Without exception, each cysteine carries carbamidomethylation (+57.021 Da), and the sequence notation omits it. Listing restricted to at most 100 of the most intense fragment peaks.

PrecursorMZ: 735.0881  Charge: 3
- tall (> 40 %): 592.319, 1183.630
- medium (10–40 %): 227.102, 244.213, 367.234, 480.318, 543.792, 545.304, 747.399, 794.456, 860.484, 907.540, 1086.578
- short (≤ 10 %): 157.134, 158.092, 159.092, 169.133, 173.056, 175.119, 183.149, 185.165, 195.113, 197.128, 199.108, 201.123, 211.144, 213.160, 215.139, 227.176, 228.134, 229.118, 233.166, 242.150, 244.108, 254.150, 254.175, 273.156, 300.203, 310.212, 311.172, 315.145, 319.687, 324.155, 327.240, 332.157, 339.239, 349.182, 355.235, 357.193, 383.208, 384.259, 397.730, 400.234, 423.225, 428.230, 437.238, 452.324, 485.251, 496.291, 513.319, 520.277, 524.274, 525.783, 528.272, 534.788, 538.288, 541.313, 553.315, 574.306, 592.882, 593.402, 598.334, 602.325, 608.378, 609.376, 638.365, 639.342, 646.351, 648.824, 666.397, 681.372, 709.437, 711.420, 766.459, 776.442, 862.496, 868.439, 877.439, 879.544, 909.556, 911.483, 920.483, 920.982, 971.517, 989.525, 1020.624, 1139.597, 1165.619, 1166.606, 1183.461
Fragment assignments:
175.119: y1
349.182: y3
545.304: y5
273.156: y5 2+
646.351: y6
747.399: y7
860.484: y8
989.525: y9
1086.578: y10
543.792: y10 2+
1183.630: y11
592.319: y11 2+
244.108: b2
315.145: b3
428.230: b4
541.313: b5
638.365: b6
794.456: b8
907.540: b9
1020.624: b10
158.092: y1-NH3
332.157: y3-NH3
528.272: y5-NH3
971.517: y9-H2O
534.788: y10-H2O 2+
1165.619: y11-H2O
1166.606: y11-NH3
776.442: b8-H2O
400.234: a4
513.319: a5
766.459: a8
879.544: a9
169.133: int. PV-CO
183.149: int. LP-CO
195.113: int. PP
197.128: int. PV
199.108: int. TP
211.144: int. LP
215.139: int. IT
227.102: int. PE
227.176: int. LL
242.150: int. GAL
254.150: int. PVG
310.212: int. LPV
324.155: int. PPE
355.235: int. GALL
367.234: int. LPVG
437.238: int. IPPE
480.318: int. PVGLI
538.288: int. PPEIT
159.092: imm(W)
Shortlist:
#1 WGALLPVGLIPPEITTPVSSR | 99%
Modified residues: none; Molecular formula: C103H167N25O28; Mass error: +0.6 ppm; Share of listed intensity explained: 77%; Cleavages seen: 16 of 20; Neutral mass: 2202.242 Da

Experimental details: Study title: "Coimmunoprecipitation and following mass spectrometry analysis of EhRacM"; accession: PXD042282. The sample is from Entamoeba histolytica HM-1:IMSS. Conditions of this sample: strain: HM-1:IMSS; material: trophozoites; genotype: empty vector (pEhEx-HA mock); treatment: DSP crosslinking; medium: BIS medium; extract: anti-HA co-immunoprecipitation eluate. Peptides were produced with trypsin as the protease. Source instrument: Orbitrap Fusion Lumos.